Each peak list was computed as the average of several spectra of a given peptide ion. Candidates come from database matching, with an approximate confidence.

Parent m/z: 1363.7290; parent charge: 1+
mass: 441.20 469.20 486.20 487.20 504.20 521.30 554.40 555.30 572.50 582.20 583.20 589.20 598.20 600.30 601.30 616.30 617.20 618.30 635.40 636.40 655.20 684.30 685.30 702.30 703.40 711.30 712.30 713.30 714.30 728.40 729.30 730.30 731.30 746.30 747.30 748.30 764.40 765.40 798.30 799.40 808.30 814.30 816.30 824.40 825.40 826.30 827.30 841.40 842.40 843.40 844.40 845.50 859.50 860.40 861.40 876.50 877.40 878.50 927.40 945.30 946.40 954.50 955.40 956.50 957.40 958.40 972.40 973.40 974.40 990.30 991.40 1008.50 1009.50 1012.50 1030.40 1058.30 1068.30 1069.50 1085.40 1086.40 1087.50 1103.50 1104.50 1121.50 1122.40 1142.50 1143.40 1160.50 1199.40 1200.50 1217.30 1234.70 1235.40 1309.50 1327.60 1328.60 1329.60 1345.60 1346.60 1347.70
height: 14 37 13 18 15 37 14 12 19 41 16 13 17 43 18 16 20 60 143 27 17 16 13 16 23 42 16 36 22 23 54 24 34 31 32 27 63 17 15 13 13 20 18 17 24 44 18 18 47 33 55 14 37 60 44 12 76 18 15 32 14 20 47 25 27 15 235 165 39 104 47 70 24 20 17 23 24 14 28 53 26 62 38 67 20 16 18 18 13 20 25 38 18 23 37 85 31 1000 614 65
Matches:
#1 ELLMLENFIGGK - 99%
Mods: none
Theoretical neutral mass: 1362.7217 Da
Intensity explained: 35%
Marked peaks: 635.40 y(6) | 636.40 y(6)+i | 711.30 b(6)-H2O | 712.30 b(6)-H2O+i | 972.40 b(8)-H2O | 973.40 b(8)-H2O+i | 990.30 b(8) or y(9)-H2O | 1345.60 parent-H2O

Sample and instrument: Derived from Rattus norvegicus. Method used for fragmentation: CID. Fragment m/z values are accurate only to about 0.5.